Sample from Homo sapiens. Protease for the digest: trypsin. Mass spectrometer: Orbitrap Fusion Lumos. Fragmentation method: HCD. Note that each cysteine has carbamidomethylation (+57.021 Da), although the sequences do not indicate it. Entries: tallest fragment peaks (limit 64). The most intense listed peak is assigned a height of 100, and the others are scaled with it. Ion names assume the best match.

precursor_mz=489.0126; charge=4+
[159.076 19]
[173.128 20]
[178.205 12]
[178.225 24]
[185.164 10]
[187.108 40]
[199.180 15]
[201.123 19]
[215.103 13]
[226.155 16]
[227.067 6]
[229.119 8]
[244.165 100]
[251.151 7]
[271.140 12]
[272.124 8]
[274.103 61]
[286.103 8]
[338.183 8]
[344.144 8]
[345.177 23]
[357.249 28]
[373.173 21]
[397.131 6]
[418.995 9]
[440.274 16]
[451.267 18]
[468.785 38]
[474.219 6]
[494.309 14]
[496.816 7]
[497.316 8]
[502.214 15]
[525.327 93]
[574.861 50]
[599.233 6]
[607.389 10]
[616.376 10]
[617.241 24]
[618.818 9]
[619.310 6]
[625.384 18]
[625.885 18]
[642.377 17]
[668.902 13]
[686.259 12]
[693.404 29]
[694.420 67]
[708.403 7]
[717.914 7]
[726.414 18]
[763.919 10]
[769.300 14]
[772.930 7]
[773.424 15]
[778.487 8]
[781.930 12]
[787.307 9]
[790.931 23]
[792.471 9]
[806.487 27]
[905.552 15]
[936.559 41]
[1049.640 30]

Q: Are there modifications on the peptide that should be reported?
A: Affirmative: a diglycine remnant of ubiquitin on K11.

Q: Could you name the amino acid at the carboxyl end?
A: Lysine (K)

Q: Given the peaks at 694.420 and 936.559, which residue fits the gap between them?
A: gap=242.139; residue=lysine (K) with a diglycine remnant of ubiquitin; residue mass=242.138

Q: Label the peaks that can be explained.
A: b2 = 159.076, internal TV-28 = 173.128, internal DV-28 = 187.108, internal TV = 201.123, internal DV = 215.103, y2-18 = 226.155, internal VE = 229.119, y2 = 244.165, internal LH = 251.151, internal GDV = 272.124, b3 = 274.103, internal SLH = 338.183, internal DVE = 344.144, a4 = 345.177, y3 = 357.249, b4 = 373.173, internal SLHL = 451.267, y7^2 = 468.785, a5 = 474.219, y4 = 494.309, b5 = 502.214, y8^2 = 525.327, y9^2 = 574.861, b6-18 = 599.233, y5 = 607.389, y10-18^2 = 616.376, b6 = 617.241, y10^2 = 625.384, y10^2 M+1 = 625.885, y11^2 = 668.902, b7-18 = 686.259, y6 = 694.420, y12^2 = 726.414, y13-18^2 = 781.930, b8-18 = 787.307, y13^2 = 790.931, y7 = 936.559, y8 = 1049.640

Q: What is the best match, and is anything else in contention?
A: TGDVEDSTVLK[GG]SLHLPK, 99%

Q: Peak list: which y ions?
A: y2, y3, y4, y5, y6, y7, y8, y9, y10, y11, y12 and y13.

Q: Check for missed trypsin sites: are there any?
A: The peptide contains none.